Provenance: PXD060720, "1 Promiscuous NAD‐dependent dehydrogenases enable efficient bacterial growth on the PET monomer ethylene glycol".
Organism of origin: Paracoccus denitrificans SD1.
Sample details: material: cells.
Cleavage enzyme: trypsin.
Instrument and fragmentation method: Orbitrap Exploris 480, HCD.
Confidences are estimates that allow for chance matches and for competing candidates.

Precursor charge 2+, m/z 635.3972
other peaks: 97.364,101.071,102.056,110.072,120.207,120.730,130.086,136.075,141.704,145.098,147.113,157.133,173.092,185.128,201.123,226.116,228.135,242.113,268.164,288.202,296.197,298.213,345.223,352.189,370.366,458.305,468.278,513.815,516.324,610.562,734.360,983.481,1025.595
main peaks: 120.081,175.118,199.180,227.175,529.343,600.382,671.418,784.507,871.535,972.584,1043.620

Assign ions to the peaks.
175.118 y_1; 288.202 y_2; 345.223 y_3; 458.305 y_4; 529.343 y_5; 600.382 y_6; 671.418 y_7; 784.507 y_8; 871.535 y_9; 972.584 y_10; 1043.620 y_11; 227.175 b_2; 298.213 b_3; 468.278 b_5-H2O; 199.180 a_2; 145.098 int AT-CO; 157.133 int LA-CO; 173.092 int AT; 185.128 int LA; 201.123 int SL

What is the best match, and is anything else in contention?
LLATSLAAALGLR - secure

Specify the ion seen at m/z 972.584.
What appears at m/z 972.584 is y_10, namely the last 10 residues (TSLAAALGLR), charge 1+.

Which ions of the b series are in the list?
b2 and b3.

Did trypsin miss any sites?
There are none.

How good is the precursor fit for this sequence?
By calculation the m/z is 635.3981, which means an error of -1.4 ppm.